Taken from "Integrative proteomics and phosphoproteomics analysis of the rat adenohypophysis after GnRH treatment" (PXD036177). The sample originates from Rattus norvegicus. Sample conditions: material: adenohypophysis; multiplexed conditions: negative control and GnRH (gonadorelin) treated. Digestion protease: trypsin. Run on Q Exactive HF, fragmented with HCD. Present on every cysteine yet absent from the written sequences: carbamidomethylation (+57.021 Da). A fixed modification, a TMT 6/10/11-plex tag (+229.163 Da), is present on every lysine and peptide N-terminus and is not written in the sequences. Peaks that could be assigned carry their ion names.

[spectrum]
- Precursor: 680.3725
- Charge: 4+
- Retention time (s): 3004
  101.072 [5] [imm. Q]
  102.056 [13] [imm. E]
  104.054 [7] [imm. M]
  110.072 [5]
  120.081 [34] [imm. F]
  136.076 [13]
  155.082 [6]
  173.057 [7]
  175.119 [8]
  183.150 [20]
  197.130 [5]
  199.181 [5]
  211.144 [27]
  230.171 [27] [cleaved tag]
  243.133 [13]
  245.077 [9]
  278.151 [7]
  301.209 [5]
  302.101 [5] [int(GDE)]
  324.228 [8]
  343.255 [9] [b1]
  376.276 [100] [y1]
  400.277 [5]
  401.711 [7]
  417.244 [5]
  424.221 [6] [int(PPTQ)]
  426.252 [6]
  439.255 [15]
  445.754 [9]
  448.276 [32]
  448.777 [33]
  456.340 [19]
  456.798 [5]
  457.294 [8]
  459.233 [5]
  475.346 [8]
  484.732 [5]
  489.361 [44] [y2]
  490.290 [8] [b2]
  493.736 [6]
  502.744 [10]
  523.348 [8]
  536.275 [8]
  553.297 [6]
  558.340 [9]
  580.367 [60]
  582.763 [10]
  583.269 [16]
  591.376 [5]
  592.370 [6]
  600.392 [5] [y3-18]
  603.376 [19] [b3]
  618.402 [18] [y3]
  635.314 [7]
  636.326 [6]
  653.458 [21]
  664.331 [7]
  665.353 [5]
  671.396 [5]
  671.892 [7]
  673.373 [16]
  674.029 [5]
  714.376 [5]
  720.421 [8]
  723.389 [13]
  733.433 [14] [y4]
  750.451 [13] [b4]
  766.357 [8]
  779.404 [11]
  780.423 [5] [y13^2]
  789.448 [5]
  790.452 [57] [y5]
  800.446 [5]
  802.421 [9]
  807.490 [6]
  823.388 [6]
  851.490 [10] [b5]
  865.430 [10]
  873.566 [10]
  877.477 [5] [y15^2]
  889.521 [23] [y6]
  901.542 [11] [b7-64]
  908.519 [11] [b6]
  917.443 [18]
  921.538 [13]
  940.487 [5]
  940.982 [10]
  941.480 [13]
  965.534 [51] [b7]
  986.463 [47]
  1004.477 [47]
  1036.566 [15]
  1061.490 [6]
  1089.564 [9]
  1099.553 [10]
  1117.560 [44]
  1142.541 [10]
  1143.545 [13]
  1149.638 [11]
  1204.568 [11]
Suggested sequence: IM[+15.9949]LFTGGPPTQGPGMVVGDELK - confident, 99%
Chemical formula: C116[13C]8H202N26[15N]2O35S2 | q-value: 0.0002